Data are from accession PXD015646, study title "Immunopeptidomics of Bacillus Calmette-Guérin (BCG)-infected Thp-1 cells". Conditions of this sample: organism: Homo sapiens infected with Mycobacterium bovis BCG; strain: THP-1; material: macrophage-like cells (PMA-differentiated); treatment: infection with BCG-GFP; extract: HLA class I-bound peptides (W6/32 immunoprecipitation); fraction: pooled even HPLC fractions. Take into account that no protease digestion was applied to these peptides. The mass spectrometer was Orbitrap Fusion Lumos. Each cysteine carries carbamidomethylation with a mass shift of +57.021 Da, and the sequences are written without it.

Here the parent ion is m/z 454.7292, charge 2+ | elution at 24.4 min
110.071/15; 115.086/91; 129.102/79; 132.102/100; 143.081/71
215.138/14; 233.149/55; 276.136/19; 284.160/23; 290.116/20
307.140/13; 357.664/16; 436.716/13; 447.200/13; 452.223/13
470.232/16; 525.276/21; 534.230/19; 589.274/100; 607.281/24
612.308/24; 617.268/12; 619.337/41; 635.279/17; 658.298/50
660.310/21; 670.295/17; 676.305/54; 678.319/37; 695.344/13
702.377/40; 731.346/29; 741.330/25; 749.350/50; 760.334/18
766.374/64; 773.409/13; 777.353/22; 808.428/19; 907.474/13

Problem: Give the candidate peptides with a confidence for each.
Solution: AAM[+15.9949]KGNSTL (confidence 99%)

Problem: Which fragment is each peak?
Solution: 589.274 [b6], 132.102 [y1], 115.086 [a2], 143.081 [b2], 766.374 [y7], 233.149 [y2], 676.305 [b7], 658.298 [b7-H2O], 749.350 [y7-NH3], 619.337 [y6], 702.377 [y7-CH4SO], 612.308 [b7-CH4SO], 777.353 [b8], 525.276 [b6-CH4SO], 290.116 [b3], 276.136 [M[+15.9949]K internal], 760.334 [b8-NH3], 215.138 [y2-H2O], 447.200 [M[+15.9949]KGN internal], 773.409 [y8-CH4SO]

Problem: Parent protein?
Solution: Leucine-rich repeat-containing protein 41 (LRRC41, Q15345, Homo sapiens), residues 696 to 704.

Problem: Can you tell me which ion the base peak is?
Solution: m/z 589.274 represents b6, namely the first 6 residues (AAMKGN), charge 1+.

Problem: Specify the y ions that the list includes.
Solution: y1, y2, y6 and y7.

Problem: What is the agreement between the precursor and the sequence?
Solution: The mass error is +0.6 ppm, as the calculated m/z is 454.7289.